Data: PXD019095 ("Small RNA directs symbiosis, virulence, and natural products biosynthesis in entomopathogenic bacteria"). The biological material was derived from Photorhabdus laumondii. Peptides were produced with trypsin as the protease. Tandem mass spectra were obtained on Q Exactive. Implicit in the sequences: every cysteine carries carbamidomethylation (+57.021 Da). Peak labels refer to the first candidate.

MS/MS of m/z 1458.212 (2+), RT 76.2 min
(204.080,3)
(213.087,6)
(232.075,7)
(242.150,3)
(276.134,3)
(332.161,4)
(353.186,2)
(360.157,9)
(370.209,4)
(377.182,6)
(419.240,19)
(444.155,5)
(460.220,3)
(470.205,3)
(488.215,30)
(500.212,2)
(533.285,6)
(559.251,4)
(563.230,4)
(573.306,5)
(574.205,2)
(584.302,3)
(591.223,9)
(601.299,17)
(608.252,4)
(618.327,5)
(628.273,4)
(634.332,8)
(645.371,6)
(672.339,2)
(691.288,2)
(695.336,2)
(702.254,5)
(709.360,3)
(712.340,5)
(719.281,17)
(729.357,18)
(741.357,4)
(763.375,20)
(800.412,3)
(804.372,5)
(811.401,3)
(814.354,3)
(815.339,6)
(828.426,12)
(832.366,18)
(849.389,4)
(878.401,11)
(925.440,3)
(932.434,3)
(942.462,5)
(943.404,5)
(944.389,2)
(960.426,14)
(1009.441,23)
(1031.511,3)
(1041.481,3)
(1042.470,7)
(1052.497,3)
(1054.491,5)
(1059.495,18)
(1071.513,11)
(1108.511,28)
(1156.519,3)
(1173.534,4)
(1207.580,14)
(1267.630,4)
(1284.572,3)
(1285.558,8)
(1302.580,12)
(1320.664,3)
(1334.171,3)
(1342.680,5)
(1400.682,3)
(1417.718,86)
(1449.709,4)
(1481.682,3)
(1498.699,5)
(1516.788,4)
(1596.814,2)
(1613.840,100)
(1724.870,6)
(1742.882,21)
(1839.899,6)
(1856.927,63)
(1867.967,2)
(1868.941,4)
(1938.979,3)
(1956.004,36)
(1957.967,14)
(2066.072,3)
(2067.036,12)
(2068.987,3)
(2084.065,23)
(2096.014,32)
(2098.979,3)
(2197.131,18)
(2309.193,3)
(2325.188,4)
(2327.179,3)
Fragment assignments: 204.08 = a2, 213.09 = int(PD), 232.08 = b2, 242.15 = int(QL), 276.13 = int(FQ), 360.16 = int(PDF), 370.21 = int(QLQ), 419.24 = y3, 444.16 = b4, 460.22 = int(TNPF), 488.22 = int(PDFQ), 533.29 = y4, 563.23 = a5, 591.22 = b5, 601.30 = int(PDFQL), 634.33 = y5, 691.29 = a6, 702.25 = b6-17, 709.36 = y12^2, 719.28 = b6, 729.36 = int(PDFQLQ), 763.38 = y6, 804.37 = a7, 814.35 = b7-18, 815.34 = b7-17, 832.37 = b7, 878.40 = y7, 932.43 = a8, 943.40 = b8-17, 960.43 = b8, 1009.44 = y8, 1031.51 = a9, 1041.48 = b9-18, 1042.47 = b9-17, 1059.50 = b9, 1108.51 = y9, 1156.52 = b10-17, 1173.53 = b10, 1207.58 = y10, 1284.57 = b11-18, 1285.56 = b11-17, 1302.58 = b11, 1320.66 = y11, 1334.17 = y23-17^2, 1342.68 = y23^2, 1400.68 = y12-17, 1417.72 = y12, 1449.71 = precursor-17^2, 1481.68 = b13-17, 1498.70 = b13, 1516.79 = y13, 1596.81 = y14-17, 1613.84 = y14, 1724.87 = y15-18, 1742.88 = y15, 1839.90 = y16-17, 1856.93 = y16, 1938.98 = y17-17, 1956.00 = y17, 2067.04 = y18-17, 2084.07 = y18, 2197.13 = y19, 2325.19 = y20
Suggested sequence: CAPDFQLQVNEPVPLVVMDETNPFR
Certainty: secure, 99%
Other candidates: none close
Modified residues: only the fixed ones | Chemical formula: C129H199N33O40S2 | Calculated mass: 2914.3994 Da | Matched intensity: 81% | Cleavages seen: 20 of 24 | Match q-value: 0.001 | Source protein: Transcriptional regulator LrhA (lrhA, A0A6L9JNX2) | Organism: Photorhabdus laumondii | Specificity: one end was not made by the enzyme